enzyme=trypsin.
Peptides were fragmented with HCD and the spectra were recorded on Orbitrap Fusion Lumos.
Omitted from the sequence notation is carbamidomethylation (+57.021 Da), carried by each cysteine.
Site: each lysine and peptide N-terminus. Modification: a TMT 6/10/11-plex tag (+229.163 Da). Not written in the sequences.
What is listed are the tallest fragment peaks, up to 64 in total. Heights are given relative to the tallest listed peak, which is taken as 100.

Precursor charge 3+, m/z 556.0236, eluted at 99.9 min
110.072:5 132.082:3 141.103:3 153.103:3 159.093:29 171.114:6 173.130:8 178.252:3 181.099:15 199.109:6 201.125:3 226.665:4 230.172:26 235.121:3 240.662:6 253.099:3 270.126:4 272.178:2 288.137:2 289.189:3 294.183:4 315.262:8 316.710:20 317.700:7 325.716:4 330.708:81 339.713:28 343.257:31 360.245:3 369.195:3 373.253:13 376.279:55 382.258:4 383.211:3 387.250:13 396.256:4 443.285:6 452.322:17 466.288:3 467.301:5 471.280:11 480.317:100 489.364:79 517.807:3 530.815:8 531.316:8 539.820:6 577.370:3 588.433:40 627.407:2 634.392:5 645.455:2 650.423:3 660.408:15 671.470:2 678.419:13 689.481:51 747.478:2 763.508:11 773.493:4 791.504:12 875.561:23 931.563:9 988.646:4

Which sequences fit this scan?
LHPTIWTVLK
Probability correct: 99%

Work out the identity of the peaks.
[(110.072, "H immonium"), (159.093, "W immonium"), (171.114, "int. PT-CO"), (173.130, "int. TV-CO"), (181.099, "int. PT-H2O"), (199.109, "int. PT"), (201.125, "int. TV"), (230.172, "whole tag"), (235.121, "int. HP"), (240.662, "b2²⁺"), (270.126, "int. WT-H2O"), (288.137, "int. WT"), (289.189, "b3²⁺"), (315.262, "a1"), (330.708, "b4-H2O²⁺"), (339.713, "b4²⁺"), (343.257, "b1"), (376.279, "y1"), (387.250, "b5-H2O²⁺"), (396.256, "b5²⁺"), (452.322, "a2"), (480.317, "b2"), (489.364, "y2"), (530.815, "b7-H2O²⁺"), (531.316, "b7-H2O²⁺ M+1"), (539.820, "b7²⁺"), (577.370, "b3"), (588.433, "y3"), (650.423, "a4"), (660.408, "b4-H2O"), (671.470, "y4-H2O"), (678.419, "b4"), (689.481, "y4"), (763.508, "a5"), (773.493, "b5-H2O"), (791.504, "b5"), (875.561, "y5"), (988.646, "y6")]

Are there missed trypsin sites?
None.

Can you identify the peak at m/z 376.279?
Ion: y1. m/z: 376.279. Corresponds to the last residue (K), charge 1+.

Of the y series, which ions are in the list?
y1, y2, y3, y4, y5 and y6.

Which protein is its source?
Rhamnan synthesis F (Dhaf_4462, B8FVR3), residues 585 to 594.